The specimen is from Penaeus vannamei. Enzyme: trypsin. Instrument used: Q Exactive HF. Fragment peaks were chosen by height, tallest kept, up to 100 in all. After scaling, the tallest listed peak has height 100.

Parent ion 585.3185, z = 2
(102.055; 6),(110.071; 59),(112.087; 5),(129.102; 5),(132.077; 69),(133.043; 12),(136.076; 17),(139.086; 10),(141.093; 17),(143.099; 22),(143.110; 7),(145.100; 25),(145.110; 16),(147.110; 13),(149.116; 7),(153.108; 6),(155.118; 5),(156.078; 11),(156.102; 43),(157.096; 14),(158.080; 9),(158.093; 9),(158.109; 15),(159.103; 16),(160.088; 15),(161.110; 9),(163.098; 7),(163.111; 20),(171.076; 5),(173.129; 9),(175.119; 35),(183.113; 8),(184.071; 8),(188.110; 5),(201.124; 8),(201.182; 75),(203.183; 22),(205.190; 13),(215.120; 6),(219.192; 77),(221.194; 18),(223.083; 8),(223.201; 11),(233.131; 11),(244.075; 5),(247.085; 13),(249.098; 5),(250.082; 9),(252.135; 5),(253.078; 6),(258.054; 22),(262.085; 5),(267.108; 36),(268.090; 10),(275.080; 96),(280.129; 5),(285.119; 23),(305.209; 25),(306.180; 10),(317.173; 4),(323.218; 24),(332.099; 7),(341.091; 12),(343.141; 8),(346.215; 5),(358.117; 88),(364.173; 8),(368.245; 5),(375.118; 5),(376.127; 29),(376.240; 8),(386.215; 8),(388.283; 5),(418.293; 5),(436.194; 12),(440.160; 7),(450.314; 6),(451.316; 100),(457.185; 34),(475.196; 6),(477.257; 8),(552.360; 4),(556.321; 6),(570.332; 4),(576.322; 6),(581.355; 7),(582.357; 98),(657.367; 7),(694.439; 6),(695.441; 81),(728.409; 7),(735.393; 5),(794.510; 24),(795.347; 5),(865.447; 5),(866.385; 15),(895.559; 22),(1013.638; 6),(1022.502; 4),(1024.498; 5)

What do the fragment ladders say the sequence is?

Precursor at m/z 585.3185 and 2+, hence neutral mass 1168.622 Da.

We read the y series from the C-terminus, starting from water plus a proton (19.018):
y1 451.316: +432.298 = K(+304.21)
y2 582.357: +131.041 = M
y3 695.441: +113.084 = L/I
y4 794.510: +99.069 = V
y5 895.559: +101.049 = T
Difference between MH+ and the last y ion: 274.07 = a gap, perhaps C(+57.02) + N

In the b series, reading runs from the N-terminus and begins at a proton (1.007):
b2 275.080: +274.073 = a gap, perhaps C(+57.02) + N
b3 376.127: +101.047 = T
b4 475.196: +99.069 = V
Last b ion to whole peptide (MH+, less water): 676.42 = an unread stretch

Partial sequence: (274.073 Da)TVLMK(itraq8). L is written for L/I.

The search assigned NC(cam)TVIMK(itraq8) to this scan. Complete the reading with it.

NC(cam) accounts for the 274.073 gap (calc. 274.074).
Whole peptide: calculated 1168.625 Da, measured 1168.622.

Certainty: good
Ion assignments: 133.043 imm C(cam); 247.085 a_2; 258.054 b_2-NH3; 275.080 b_2; 305.209 cleaved tag; 358.117 b_3-H2O; 376.127 b_3; 451.316 y_1; 457.185 b_4-H2O; 475.196 b_4; 582.357 y_2; 695.441 y_3; 794.510 y_4; 895.559 y_5